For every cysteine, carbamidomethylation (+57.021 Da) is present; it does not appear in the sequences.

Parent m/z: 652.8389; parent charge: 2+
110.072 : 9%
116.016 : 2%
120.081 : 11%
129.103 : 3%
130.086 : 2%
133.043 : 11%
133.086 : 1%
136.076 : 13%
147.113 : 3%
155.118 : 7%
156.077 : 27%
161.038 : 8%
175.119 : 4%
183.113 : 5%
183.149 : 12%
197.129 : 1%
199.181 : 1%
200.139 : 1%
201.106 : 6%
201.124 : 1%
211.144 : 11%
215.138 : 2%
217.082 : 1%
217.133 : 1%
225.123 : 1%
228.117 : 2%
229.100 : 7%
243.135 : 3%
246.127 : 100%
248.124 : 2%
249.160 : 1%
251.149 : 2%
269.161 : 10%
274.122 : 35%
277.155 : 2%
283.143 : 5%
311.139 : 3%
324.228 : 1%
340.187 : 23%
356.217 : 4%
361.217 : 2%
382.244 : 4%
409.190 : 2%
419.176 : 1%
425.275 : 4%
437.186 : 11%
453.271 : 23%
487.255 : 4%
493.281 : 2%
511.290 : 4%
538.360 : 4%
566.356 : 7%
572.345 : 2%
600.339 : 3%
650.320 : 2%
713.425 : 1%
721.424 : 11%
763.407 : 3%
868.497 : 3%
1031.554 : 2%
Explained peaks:
110.072  imm H
120.081  imm F
133.043  a1
136.076  imm Y
156.077  y1
183.149  int(PI-CO)
211.144  int(PI)
215.138  int(IE-CO)
225.123  int(IE-H2O)
243.135  int(IE)
246.127  a2
249.160  int(IY-CO)
251.149  y2-H2O
269.161  y2
274.122  b2
277.155  int(IY)
283.143  int(YF-CO)
311.139  int(YF)
340.187  int(PIE)
356.217  int(IEL)
361.217  y6++
382.244  y3
409.190  a3
419.176  b3-H2O
437.186  b3
453.271  int(PIEL)
487.255  int(FPIE)
493.281  y4-H2O
511.290  y4
566.356  int(PIELL)
721.424  y6
868.497  y7
1031.554  y8
Peptide call: CIYFPIELLH [very high, 99%]
PTMs: only the fixed ones | Formula: C63H93N13O15S | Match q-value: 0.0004 | Measured neutral mass: 1303.663 Da | Order taken from the database: C1-I2, P5-I6

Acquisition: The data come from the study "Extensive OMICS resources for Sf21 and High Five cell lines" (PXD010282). Species listed for the study: Spodoptera frugiperda and Trichoplusia ni. The protease used was trypsin. Fragment peaks have been charge-reduced to 1+ wherever their charge could be determined.